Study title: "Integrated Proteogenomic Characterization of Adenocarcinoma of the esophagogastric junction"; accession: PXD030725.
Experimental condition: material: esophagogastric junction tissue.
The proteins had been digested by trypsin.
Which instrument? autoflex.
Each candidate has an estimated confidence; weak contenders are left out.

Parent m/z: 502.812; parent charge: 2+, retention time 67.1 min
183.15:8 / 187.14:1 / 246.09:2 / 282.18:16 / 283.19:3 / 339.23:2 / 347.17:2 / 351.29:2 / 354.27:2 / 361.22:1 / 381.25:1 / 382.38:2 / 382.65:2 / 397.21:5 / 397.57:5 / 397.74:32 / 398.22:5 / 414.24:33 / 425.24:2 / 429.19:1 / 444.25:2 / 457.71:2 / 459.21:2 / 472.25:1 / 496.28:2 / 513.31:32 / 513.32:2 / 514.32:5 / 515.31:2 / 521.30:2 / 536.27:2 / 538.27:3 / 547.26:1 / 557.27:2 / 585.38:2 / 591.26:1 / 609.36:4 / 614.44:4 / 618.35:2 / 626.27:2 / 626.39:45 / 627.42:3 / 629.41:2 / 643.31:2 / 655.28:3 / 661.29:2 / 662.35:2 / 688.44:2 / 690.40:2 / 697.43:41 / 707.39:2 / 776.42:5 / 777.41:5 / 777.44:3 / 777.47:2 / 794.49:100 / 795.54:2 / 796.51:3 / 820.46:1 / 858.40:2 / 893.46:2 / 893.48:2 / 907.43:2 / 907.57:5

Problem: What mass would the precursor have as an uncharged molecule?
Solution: (m/z − 1.00728) × 2 = 1003.609 Da.

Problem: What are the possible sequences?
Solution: PLPAIVPAAR, secure

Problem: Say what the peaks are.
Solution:
* 794.49 = y8
* 626.39 = y6
* 697.43 = y7
* 414.24 = y4
* 397.74 = y8++
* 183.15 = a2
* 907.57 = y9
* 397.21 = y4-NH3
* 609.36 = y6-NH3
* 777.47 = y8-NH3
* 496.28 = y5-NH3
* 688.44 = b7
* 381.25 = internal-PAIV